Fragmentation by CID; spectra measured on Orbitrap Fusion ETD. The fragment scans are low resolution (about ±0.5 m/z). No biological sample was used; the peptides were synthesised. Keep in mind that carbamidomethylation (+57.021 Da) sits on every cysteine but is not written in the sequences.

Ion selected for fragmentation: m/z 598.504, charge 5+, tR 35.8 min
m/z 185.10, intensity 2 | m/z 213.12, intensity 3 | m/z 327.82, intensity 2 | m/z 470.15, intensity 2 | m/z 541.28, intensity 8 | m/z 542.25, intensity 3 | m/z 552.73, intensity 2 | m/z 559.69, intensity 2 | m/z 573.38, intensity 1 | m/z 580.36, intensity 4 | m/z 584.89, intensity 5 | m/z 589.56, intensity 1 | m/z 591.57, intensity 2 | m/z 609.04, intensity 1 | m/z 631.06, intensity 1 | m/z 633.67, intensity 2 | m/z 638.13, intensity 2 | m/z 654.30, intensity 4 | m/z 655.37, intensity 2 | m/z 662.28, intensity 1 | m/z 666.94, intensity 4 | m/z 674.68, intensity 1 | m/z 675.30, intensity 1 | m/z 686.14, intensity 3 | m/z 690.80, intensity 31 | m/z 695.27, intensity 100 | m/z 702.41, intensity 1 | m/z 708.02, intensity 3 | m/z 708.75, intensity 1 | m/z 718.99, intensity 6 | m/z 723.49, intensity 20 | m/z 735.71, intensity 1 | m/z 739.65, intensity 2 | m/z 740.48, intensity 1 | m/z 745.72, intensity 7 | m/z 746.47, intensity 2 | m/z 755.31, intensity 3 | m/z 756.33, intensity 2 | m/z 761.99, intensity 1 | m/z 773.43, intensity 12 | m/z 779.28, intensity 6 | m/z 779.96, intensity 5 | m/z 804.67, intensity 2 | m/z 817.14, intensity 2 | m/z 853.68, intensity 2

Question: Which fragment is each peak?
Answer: b22-H2O^3+ or b22-NH3^3+ (773.43); y4 (541.28); y5 (654.30); y6 (755.31); y4 isotope (542.25); b2 (213.12); a2 (185.10); y5 isotope (655.37); y6 isotope (756.33)

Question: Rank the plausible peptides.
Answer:
- VLLDHGAGINTHSNEFKESALTLACYK (prob. 99%)

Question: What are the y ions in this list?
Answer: y4, y5 and y6.

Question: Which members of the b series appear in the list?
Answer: b2.